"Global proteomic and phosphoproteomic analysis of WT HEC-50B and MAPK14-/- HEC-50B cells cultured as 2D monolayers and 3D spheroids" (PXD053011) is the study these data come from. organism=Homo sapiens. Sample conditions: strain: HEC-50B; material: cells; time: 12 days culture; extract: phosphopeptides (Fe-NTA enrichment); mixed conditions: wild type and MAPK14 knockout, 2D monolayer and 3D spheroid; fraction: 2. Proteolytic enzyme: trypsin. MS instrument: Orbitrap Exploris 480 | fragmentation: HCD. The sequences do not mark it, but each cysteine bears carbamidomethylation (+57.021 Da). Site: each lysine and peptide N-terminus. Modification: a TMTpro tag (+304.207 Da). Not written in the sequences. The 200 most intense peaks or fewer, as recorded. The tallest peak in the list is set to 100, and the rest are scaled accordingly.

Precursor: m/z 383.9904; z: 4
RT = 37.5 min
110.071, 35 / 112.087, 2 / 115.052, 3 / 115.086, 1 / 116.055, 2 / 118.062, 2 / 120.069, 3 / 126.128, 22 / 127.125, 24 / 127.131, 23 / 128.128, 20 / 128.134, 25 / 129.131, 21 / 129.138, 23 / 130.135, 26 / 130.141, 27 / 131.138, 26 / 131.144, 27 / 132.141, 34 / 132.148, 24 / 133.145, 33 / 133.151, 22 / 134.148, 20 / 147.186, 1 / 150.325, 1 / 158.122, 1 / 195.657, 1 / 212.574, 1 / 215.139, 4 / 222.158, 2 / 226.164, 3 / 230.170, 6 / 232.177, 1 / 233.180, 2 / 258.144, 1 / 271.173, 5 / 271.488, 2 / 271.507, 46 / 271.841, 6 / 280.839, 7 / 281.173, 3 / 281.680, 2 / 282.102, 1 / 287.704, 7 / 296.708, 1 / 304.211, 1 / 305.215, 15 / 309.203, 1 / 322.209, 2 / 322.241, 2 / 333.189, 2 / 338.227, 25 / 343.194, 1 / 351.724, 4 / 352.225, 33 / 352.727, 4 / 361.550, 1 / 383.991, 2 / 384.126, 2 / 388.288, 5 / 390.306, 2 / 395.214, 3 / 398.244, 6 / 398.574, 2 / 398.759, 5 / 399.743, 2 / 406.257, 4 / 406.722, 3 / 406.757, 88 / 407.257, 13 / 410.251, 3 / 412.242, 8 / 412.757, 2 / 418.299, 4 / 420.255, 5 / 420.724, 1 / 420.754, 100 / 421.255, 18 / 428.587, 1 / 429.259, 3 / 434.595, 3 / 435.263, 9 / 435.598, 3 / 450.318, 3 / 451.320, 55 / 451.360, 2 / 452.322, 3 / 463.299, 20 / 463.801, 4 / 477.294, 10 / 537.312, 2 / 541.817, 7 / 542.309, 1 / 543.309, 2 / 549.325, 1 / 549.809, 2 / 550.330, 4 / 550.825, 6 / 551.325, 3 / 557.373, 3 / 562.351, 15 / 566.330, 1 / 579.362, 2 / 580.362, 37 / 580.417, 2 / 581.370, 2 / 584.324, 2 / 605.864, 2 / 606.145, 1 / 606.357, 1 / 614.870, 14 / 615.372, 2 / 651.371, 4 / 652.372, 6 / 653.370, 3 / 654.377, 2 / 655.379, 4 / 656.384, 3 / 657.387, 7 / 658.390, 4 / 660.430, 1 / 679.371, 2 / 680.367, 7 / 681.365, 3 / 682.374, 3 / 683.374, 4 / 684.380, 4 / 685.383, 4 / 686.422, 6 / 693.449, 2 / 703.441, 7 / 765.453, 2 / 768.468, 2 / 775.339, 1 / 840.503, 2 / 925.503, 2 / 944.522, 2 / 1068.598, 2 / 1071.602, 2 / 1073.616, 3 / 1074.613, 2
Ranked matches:
- IREHLEK (confidence 0.60)
- LREHIEK (confidence 0.35)
The sequence fits with Ile and with Leu.
Observed mass: 1531.932 Da
Labelled peaks for the leading candidate: imm. H = 110.071 | imm. R-NH3 = 112.087 | tag reporter = 126.128 | tag reporter = 127.125 | tag reporter = 127.131 | tag reporter = 128.128 | tag reporter = 128.134 | tag reporter = 129.131 | tag reporter = 129.138 | tag reporter = 130.135 | tag reporter = 130.141 | tag reporter = 131.138 | tag reporter = 131.144 | tag reporter = 132.141 | tag reporter = 132.148 | tag reporter = 133.145 | tag reporter = 133.151 | tag reporter = 134.148 | y1++ = 226.164 | b4+++ = 280.839 | b4+++ isotope = 281.173 | y2-H2O++ = 281.680 | b2++ = 287.704 | intact tag = 305.215 | b3++ = 352.225 | b3++ isotope = 352.727 | b6+++ = 361.550 | precursor++++ = 383.991 | a1+ = 390.306 | b4-NH3++ = 412.242 | b1+ = 418.299 | b4++ = 420.754 | b4++ isotope = 421.255 | y1+ = 451.320 | y1+ isotope = 452.322 | b5++ = 477.294 | b6++ = 541.817 | y6-H2O++ = 549.325 | b2-NH3+ = 557.373 | y2-H2O+ = 562.351 | y2+ = 580.362 | y2+ isotope = 581.370 | b3-NH3+ = 686.422 | y3+ = 693.449 | b3+ = 703.441 | b4+ = 840.503